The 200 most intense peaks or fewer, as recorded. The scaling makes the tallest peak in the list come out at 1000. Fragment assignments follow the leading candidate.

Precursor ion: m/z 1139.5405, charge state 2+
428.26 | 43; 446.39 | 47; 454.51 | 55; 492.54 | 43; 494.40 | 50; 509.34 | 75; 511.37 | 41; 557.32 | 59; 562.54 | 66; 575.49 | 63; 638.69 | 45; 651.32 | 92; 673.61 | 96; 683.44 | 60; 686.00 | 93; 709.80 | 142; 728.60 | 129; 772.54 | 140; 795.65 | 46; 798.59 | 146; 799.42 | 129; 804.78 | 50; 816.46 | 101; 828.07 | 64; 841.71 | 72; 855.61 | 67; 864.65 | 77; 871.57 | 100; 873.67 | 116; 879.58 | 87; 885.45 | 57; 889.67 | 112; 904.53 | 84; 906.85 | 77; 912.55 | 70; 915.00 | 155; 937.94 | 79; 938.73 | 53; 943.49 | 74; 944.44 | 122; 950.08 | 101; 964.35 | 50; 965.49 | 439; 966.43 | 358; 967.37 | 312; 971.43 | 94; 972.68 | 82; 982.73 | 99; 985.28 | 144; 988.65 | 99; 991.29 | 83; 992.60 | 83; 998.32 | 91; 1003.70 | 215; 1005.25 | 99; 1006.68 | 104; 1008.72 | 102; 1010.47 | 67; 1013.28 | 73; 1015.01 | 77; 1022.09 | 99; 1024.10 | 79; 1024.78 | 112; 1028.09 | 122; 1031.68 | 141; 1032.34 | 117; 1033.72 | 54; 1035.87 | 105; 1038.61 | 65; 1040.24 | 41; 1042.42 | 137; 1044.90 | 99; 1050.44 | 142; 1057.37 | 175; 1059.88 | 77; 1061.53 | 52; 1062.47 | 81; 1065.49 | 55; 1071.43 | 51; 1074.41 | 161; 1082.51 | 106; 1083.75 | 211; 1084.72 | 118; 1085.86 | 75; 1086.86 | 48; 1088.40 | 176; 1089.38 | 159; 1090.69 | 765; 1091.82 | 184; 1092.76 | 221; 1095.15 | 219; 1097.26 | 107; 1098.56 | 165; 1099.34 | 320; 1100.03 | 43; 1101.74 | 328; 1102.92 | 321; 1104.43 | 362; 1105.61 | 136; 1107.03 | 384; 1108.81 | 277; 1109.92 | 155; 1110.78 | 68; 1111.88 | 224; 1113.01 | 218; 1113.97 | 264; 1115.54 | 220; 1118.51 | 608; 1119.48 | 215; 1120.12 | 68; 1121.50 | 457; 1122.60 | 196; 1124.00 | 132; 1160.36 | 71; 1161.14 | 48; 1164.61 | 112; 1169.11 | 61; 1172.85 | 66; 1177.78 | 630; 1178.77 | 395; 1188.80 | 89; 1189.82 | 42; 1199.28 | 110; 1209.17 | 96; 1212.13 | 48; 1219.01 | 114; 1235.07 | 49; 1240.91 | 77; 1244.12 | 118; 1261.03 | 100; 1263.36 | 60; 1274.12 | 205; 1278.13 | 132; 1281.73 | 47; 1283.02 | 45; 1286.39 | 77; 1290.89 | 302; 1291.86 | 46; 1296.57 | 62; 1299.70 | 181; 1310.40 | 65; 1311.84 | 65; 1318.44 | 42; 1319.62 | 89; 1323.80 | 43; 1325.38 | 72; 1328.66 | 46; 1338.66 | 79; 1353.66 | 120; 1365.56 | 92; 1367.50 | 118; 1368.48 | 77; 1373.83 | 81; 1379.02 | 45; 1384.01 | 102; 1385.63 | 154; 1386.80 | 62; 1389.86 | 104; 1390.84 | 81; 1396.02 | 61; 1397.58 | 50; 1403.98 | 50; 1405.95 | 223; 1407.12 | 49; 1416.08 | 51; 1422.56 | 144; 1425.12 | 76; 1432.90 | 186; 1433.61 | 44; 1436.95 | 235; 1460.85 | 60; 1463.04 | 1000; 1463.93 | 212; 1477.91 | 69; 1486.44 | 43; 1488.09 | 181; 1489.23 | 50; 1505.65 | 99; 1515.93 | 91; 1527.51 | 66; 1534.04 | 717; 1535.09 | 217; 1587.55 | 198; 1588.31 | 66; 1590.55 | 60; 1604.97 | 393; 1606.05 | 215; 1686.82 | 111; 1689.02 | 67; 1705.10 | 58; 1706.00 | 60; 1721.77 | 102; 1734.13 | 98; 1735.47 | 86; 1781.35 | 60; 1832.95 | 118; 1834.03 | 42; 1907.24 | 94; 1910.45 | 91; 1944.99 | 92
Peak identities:
y4	446.39
y6 +VQ	673.61
y8 +TD	889.67
y9 +N	1003.70
y10 +S	1090.69
y11 +S	1177.78
y12 +L	1290.89
y13 +D	1405.95
y14 +G	1463.04
y15 +A	1534.04
y16 +A	1604.97
y17 +E	1734.13
b8	816.46
b9 +G	873.67
b10 +D	988.65
b11 +L	1101.74
b12 +S	1188.80
b14 +SN	1389.86
b17 +TDV	1705.10
b18 +Q	1832.95
y15-H2O	1515.93
b7-NH3	728.60
b8-H2O	798.59
b9-H2O	855.61
b11-H2O	1083.75
b19-NH3	1944.99
y10 13C	1091.82
y11 13C	1178.77
b12 13C	1189.82
y12 13C	1291.86
b14 13C	1390.84
y13 13C	1407.12
y14 13C	1463.93
y15 13C	1535.09
y16 13C	1606.05
b17 13C	1706.00
b18 13C	1834.03
ID: SLENTEAAGDLSSNTDVQEAVK (confident, 99%)
PTMs: none
Molecular formula: C92H152N26O41
Monoisotopic mass: 2277.0608 Da
Precursor error: +2.5 ppm
Matched intensity: 30%
Cleavages seen: 13 of 21
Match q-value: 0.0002
Observed mass: 2277.066 Da

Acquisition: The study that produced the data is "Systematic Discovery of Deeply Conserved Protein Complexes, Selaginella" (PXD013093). The sample was obtained from Selaginella moellendorffii. Sample conditions: run type: fraction series; material: green tissue; extract: native protein extract, size exclusion chromatography; fraction: SEC fraction 05. Digestion protease: trypsin. Recorded on Orbitrap Fusion Lumos. Low-resolution MS/MS; allow 0.5 m/z on fragment masses.